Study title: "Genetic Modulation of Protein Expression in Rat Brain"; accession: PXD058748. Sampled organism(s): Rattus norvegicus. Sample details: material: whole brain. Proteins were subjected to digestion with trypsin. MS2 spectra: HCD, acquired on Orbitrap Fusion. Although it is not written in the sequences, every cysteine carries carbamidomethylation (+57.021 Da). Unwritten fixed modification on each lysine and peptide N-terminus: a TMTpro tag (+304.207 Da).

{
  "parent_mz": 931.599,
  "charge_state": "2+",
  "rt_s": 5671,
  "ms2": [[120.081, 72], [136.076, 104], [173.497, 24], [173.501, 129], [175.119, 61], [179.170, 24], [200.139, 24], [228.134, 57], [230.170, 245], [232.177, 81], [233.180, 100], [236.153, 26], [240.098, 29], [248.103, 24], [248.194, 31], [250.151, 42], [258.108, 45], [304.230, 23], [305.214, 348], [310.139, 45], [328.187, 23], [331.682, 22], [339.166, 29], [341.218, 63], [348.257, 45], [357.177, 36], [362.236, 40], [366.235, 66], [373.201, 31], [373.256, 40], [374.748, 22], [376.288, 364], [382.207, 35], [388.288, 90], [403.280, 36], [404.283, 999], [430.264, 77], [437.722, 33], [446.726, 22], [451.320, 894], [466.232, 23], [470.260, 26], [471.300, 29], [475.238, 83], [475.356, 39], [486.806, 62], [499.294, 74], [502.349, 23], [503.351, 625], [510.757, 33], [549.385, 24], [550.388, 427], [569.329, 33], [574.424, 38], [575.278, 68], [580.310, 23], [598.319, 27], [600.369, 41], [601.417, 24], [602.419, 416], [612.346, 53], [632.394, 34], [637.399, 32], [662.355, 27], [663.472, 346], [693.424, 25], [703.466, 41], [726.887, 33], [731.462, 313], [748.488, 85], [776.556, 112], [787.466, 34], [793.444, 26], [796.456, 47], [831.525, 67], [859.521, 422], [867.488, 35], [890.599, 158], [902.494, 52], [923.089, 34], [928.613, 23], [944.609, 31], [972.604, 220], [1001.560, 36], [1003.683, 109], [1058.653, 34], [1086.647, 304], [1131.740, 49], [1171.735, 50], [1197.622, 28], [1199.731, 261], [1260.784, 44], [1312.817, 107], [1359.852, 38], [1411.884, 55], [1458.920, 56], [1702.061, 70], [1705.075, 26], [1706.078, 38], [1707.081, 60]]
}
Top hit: VVVEQLNLLVK (prob. 0.99)
Chemical formula: C74[13C]14H154N16[15N]4O22; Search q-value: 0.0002; Source protein: Mannose-6-phosphate isomerase (Mpi, Q68FX1); Protein positions: 208-218
Peak labels:
200.14  LN-CO internal
228.13  LN internal
240.10  EQ-H2O internal
258.11  EQ internal
305.21  whole tag
328.19  VVE internal
339.17  VEQ-H2O internal
341.22  LNL internal
357.18  VEQ internal
376.29  a1
404.28  b1
451.32  y1
470.26  VEQL internal
475.36  a2
502.35  y6++
503.35  b2
550.39  y2
574.42  a3
602.42  b3
663.47  y3
703.47  a4
731.46  b4
776.56  y4
831.53  a5
859.52  b5
890.60  y5
923.09  precursor-NH3++
944.61  a6
972.60  b6
1003.68  y6
1058.65  a7
1086.65  b7
1131.74  y7
1171.74  a8
1199.73  b8
1260.78  y8
1312.82  b9
1359.85  y9
1411.88  b10
1458.92  y10